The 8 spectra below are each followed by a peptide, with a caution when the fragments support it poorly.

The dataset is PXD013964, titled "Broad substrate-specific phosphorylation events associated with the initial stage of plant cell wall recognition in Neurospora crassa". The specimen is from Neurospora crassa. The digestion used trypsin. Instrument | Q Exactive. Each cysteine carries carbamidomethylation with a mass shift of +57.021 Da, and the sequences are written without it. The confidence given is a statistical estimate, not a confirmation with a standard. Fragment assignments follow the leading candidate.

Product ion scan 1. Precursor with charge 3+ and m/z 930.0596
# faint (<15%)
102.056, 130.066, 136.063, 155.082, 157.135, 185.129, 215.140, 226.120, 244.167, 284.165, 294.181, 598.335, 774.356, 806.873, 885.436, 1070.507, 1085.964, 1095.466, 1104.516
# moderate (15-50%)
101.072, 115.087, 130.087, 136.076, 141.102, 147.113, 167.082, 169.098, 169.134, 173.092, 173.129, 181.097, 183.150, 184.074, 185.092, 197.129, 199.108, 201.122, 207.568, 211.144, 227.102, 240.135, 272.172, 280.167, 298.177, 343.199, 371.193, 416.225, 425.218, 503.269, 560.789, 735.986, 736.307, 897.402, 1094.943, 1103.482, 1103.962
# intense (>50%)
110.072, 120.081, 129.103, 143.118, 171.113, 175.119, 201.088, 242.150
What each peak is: 175.12 (y1); 416.23 (y4); 425.22 (y8++); 503.27 (y9++); 560.79 (y10++); 171.11 (b2); 242.15 (b3); 371.19 (b4); 143.12 (a2); 343.20 (a4); 157.14 (LA-CO internal); 167.08 (PS-H2O internal); 173.09 (AE-CO internal); 185.09 (PS internal); 185.13 (LA internal); 201.09 (AE internal); 102.06 (immonium E); 110.07 (immonium H); 120.08 (immonium F); 136.08 (immonium Y)
Putative IDs:
* GLAEIFS(+79.97)DEDEEHDDRGYGRPSGR isolated at M+1, probability 90%
Share of listed intensity explained: 49%
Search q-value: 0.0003
Observed mass: 2787.157 Da (M+1 peak)

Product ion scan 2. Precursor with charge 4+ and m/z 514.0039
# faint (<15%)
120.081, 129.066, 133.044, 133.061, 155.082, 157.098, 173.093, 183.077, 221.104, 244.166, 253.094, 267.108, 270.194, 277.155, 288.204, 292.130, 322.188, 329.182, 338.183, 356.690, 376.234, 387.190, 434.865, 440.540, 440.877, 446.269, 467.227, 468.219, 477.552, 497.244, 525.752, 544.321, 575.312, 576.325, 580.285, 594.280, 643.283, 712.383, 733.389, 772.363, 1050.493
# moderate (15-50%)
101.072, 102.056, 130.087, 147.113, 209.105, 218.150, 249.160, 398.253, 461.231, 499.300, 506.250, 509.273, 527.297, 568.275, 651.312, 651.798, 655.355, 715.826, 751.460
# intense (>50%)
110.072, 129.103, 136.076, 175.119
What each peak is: 147.11 (y1); 218.15 (y2); 509.27 (y4); 270.19 (b2); 398.25 (b3); 527.30 (b4); 655.36 (b5); 461.23 (b7++); 1050.49 (b8); 525.75 (b8++); 594.28 (b9++); 651.80 (b10++); 434.87 (b10+++); 715.83 (b11++); 477.55 (b11+++); 772.36 (b12++); 129.10 (y1-H2O); 130.09 (y1-NH3); 329.18 (y3-NH3); 733.39 (y6-NH3); 643.28 (b10-NH3++); 499.30 (a4); 249.16 (LY-CO internal); 253.09 (HD internal); 267.11 (HE internal); 277.16 (LY internal); 292.13 (YQ internal); 101.07 (immonium Q); 102.06 (immonium E); 110.07 (immonium H); 136.08 (immonium Y)
Putative IDs:
* RLQEQHEEHDQLYQAK isolated at M+1, probability 99%
Share of listed intensity explained: 62%
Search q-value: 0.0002
Observed mass: 2051.986 Da (M+1 peak)

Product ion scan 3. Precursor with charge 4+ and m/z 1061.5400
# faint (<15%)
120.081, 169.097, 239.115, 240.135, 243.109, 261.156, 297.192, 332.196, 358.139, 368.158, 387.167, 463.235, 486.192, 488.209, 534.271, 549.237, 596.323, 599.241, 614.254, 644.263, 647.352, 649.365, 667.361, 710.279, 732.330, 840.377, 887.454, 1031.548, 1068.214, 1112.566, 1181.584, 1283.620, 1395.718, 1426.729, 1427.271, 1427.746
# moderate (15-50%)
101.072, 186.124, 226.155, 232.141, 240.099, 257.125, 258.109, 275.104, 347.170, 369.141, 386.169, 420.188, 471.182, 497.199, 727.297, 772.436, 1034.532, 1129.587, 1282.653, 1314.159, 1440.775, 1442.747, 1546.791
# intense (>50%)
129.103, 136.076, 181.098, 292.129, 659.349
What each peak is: 261.16 (y2); 332.20 (y3); 463.24 (y4); 534.27 (y5); 647.35 (y6); 1129.59 (y10); 1440.78 (y13); 292.13 (b2); 420.19 (b3); 549.24 (b4); 129.10 (y1-H2O); 1112.57 (y10-NH3); 275.10 (b2-NH3); 240.14 (PAA internal); 297.19 (APK internal); 347.17 (QFA internal); 368.16 (QQE-H2O internal); 386.17 (QQE internal); 596.32 (PAWQL internal); 667.36 (PAWQLA internal); 101.07 (immonium Q); 120.08 (immonium F); 136.08 (immonium Y)
Putative IDs:
* YQQEQQFAQPAAPKPSPFSSGIASAGKPTIPAWQLAMANK isolated at M+1, probability 70%
* YQQEQQ(+0.98)FAQPAAPKPSPFSSGIASAGKPTIPAWQLAMANK, probability 5%
* YQQEQQFAQ(+0.98)PAAPKPSPFSSGIASAGKPTIPAWQLAMANK, probability 5%
* YQQEQ(+0.98)QFAQPAAPKPSPFSSGIASAGKPTIPAWQLAMANK, probability 5%
Observed mass: 4242.131 Da (M+1 peak)

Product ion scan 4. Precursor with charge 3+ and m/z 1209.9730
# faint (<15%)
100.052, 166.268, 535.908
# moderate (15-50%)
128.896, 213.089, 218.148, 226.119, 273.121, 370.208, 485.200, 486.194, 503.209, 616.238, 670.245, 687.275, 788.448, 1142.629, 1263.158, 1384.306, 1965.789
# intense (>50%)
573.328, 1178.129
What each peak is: 573.33 (y5); 788.45 (y7); 273.12 (b3); 503.21 (b5); 485.20 (b5-H2O); 616.24 (b6-H2O); 687.28 (b7-H2O)
Putative IDs:
* SNATEMAVGAGIAVAGALGAAAAAVADKVTEVSKPVTEK isolated at M+2, probability 60%
Observed mass: 3626.897 Da (M+2 peak)

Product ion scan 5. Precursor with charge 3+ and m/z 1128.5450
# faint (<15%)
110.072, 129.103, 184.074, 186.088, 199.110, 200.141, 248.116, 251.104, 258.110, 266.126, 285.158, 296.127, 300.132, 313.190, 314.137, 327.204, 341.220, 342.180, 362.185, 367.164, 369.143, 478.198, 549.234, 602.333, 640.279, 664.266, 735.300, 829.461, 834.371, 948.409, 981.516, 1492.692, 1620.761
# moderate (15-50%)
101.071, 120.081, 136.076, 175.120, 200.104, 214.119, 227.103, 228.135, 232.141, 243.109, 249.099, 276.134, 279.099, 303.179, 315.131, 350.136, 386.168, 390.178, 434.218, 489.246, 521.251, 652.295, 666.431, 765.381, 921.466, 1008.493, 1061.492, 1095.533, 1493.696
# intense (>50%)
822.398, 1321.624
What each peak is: 175.12 (y1); 232.14 (y2); 303.18 (y3); 434.22 (y4); 521.25 (y5); 652.30 (y6); 765.38 (y7); 822.40 (y8); 921.47 (y9); 1008.49 (y10); 1095.53 (y11); 1492.69 (y15); 1620.76 (y16); 279.10 (b2); 350.14 (b3); 478.20 (b4); 549.23 (b5); 664.27 (b6); 735.30 (b7); 834.37 (b8); 948.41 (b9); 1061.49 (b10); 251.10 (a2); 186.09 (QG internal); 199.11 (PE-CO internal); 200.10 (AQ internal); 200.14 (NI-CO internal); 214.12 (VN internal); 227.10 (PE internal); 228.14 (NI internal); 243.11 (QN internal); 258.11 (ADA internal); 276.13 (FQ internal); 285.16 (AVN internal); 296.13 (PES-H2O internal); 300.13 (QGN internal); 313.19 (NVV internal); 314.14 (PES internal); 315.13 (DAQ internal); 327.20 (VNI internal); 341.22 (NII internal); 342.18 (QNV internal); 386.17 (DAQA internal); 390.18 (FQN internal); 489.25 (FQNV internal); 101.07 (immonium Q); 120.08 (immonium F); 136.08 (immonium Y); 1493.70 (y15 isotope)
Putative IDs:
* YDAQADAVNIIFQNVVQGNPESSVGLMSMAGR isolated at M+2, probability 75%
* YDAQADAVNIIFQN(+0.98)VVQGNPESSVGLMSMAGR isolated at M+1, probability 15%
Observed mass: 3382.613 Da (M+2 peak)

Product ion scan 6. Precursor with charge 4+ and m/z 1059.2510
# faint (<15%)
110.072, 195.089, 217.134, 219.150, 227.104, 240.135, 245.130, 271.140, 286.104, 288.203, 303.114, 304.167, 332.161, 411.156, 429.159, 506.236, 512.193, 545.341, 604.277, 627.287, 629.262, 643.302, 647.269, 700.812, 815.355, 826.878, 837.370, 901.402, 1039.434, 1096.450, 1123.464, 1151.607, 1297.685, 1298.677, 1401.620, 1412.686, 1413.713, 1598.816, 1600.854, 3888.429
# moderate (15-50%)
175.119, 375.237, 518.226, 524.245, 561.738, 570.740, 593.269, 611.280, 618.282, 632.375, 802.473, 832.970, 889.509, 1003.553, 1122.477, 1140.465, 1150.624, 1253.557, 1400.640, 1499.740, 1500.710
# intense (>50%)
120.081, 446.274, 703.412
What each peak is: 175.12 (y1); 288.20 (y2); 375.24 (y3); 446.27 (y4); 545.34 (y5); 632.38 (y6); 703.41 (y7); 802.47 (y8); 889.51 (y9); 1003.55 (y10); 1150.62 (y11); 1297.69 (y12); 1499.74 (y14); 1598.82 (y15); 195.09 (b2); 411.16 (b4); 524.25 (b5); 611.28 (b6); 837.37 (b8); 1039.43 (b10); 1140.47 (b11); 570.74 (b11++); 1253.56 (b12); 627.29 (b12++); 1400.64 (b13); 700.81 (b13++); 901.40 (b17++); 506.24 (b5-H2O); 593.27 (b6-H2O); 1122.48 (b11-H2O); 561.74 (b11-H2O++); 618.28 (b12-H2O++); 826.88 (b16-H2O++); 1401.62 (b27-H2O++); 217.13 (PF-CO internal); 227.10 (PE internal); 245.13 (PF internal); 271.14 (VGN internal); 303.11 (GNM internal); 304.17 (FVG internal); 332.16 (PFS internal); 429.16 (PESD internal); 518.23 (PFSAD internal); 647.27 (PFSADE internal); 110.07 (immonium H); 120.08 (immonium F)
Putative IDs:
* HGDTISPESDTLFVGNMPFSADESVVSDFFNSVASVASLR isolated at M+2, probability 95%
Share of listed intensity explained: 86%
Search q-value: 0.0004
Observed mass: 4232.975 Da (M+2 peak)

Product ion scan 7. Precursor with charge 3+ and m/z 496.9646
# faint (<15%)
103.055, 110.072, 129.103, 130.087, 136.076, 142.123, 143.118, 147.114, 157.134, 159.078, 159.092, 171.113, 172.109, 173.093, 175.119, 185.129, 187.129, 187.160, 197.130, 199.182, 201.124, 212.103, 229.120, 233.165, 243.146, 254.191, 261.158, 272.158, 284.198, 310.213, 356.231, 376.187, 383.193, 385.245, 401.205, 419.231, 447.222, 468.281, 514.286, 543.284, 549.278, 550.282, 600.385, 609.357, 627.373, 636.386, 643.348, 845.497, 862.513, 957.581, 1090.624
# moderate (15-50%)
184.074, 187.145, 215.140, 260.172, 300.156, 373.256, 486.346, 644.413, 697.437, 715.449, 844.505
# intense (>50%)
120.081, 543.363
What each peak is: 260.17 (y2); 373.26 (y3); 187.13 (y3++); 486.35 (y4); 543.36 (y5); 644.41 (y6); 715.45 (y7); 862.51 (y8); 1090.62 (y10); 215.14 (b2); 514.29 (b5); 627.37 (b6); 172.11 (y1-NH3); 243.15 (y2-NH3); 356.23 (y3-NH3); 697.44 (y7-H2O); 844.51 (y8-H2O); 845.50 (y8-NH3); 957.58 (y9-H2O); 197.13 (b2-H2O); 310.21 (b3-H2O); 609.36 (b6-H2O); 187.15 (a2); 143.12 (GI-CO internal); 157.13 (LA-CO internal); 159.08 (TG internal); 171.11 (GI internal); 173.09 (AT internal); 185.13 (LA internal); 201.12 (DL-CO internal); 229.12 (DL internal); 233.17 (LF-CO internal); 261.16 (LF internal); 284.20 (GII internal); 300.16 (LAD internal); 376.19 (DLF internal); 385.25 (TGII internal); 401.21 (TLAD internal); 447.22 (ADLF internal); 120.08 (immonium F)
Putative IDs:
* ITLADLFATGIIAR(+14.02), probability 85%
Share of listed intensity explained: 82%
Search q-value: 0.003
Observed mass: 1487.872 Da

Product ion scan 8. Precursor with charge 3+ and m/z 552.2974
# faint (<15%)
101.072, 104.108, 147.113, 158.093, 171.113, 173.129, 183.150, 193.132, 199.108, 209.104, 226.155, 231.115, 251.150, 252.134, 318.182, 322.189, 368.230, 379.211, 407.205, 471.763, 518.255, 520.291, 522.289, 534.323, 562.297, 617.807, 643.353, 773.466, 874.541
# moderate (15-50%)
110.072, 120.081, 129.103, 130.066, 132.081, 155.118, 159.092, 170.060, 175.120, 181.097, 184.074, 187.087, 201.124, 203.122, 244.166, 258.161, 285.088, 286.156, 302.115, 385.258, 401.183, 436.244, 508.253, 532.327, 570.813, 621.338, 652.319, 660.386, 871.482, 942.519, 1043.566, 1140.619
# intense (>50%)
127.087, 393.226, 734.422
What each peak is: 175.12 (y1); 322.19 (y2); 393.23 (y3); 508.25 (y4); 621.34 (y5); 734.42 (y6); 871.48 (y7); 436.24 (y7++); 942.52 (y8); 471.76 (y8++); 1043.57 (y9); 522.29 (y9++); 1140.62 (y10); 570.81 (y10++); 286.16 (b2); 401.18 (b3); 158.09 (y1-NH3); 562.30 (y10-NH3++); 258.16 (a2); 171.11 (PT-CO internal); 181.10 (PT-H2O internal); 199.11 (PT internal); 209.10 (AH internal); 251.15 (HL internal); 302.12 (WD internal); 407.21 (PTAH internal); 520.29 (PTAHL internal); 110.07 (immonium H); 120.08 (immonium F); 159.09 (immonium W)
Putative IDs:
* VWDLPTAHLIDAFR isolated at M+1, probability 99%
Share of listed intensity explained: 55%
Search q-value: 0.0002
Observed mass: 1653.870 Da (M+1 peak)